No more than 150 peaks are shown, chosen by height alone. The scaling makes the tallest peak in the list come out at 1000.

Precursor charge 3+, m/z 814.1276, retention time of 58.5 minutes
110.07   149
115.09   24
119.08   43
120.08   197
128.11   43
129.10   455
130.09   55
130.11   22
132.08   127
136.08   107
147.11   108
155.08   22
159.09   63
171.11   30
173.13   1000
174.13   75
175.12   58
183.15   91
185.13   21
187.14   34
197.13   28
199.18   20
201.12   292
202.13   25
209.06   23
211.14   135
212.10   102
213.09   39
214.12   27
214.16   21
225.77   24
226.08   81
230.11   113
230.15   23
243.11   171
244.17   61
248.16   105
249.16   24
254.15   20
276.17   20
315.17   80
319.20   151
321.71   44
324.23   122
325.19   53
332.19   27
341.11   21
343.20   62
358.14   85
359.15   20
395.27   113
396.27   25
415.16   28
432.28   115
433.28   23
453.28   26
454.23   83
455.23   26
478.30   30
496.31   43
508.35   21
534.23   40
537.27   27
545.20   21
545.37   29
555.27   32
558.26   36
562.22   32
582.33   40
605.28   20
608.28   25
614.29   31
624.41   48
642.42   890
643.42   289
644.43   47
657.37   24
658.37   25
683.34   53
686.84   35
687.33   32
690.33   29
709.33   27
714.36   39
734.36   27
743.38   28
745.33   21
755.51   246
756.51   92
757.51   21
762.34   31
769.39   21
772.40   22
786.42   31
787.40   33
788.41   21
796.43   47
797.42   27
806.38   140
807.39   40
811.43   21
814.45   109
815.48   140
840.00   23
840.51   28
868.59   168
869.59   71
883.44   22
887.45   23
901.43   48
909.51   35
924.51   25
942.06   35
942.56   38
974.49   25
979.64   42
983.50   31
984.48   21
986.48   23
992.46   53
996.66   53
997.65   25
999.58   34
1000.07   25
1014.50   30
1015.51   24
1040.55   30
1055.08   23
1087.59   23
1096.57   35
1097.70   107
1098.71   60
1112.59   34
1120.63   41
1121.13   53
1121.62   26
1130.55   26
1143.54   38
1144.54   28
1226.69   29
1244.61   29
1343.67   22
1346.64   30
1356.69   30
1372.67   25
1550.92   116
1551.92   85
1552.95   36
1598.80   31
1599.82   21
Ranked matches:
- TVNQDGFKPNLETQLIPLLATK (highly likely, 90%)
Elemental formula: C110H182N28O34
Precursor error: +9.7 ppm
Share of listed intensity explained: 67%
Bonds covered: 15 of 21
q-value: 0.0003
Observed mass: 2439.361 Da
Fragment matches:
  147.11 y1
  248.16 y2
  319.20 y3
  432.28 y4
  545.37 y5
  642.42 y6
  321.71 y6 2+
  755.51 y7
  868.59 y8
  1097.70 y10
  1550.92 y14
  840.00 y15 2+
  942.06 y17 2+
  999.58 y18 2+
  1120.63 y20 2+
  201.12 b2
  315.17 b3
  762.34 b7
  1343.67 b12
  129.10 y1-H2O
  130.09 y1-NH3
  230.15 y2-H2O
  624.41 y6-H2O
  1055.08 y19-NH3 2+
  173.13 a2
  183.15 int IP-CO
  185.13 int LA
  211.14 int IP
  212.10 int PN
  214.12 int VN
  230.11 int TQ
  243.11 int NQ
  276.17 int FK
  324.23 int LIP
  325.19 int PNL
  343.20 int TQL
  358.14 int NQD
  395.27 int PLLA
  415.16 int NQDG
  453.28 int KPNL
  454.23 int PNLE
  496.31 int PLLAT
  683.34 int PNLETQ
  120.08 F immonium
  130.11 y1-H2O iso1
  174.13 a2 iso1
  202.13 b2 iso1
  249.16 y2 iso1
  396.27 int PLLA iso1
  433.28 y4 iso1
  455.23 int PNLE iso1
  643.42 y6 iso1
  644.43 y6 iso2
  756.51 y7 iso1
  757.51 y7 iso2
  840.51 y15 2+ iso1
  869.59 y8 iso1
  942.56 y17 2+ iso1
  1098.71 y10 iso1
  1121.13 y20 2+ iso1
  1121.62 y20 2+ iso2
  1551.92 y14 iso1

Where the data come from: Proteins were subjected to digestion with trypsin. Which fragmentation method? HCD.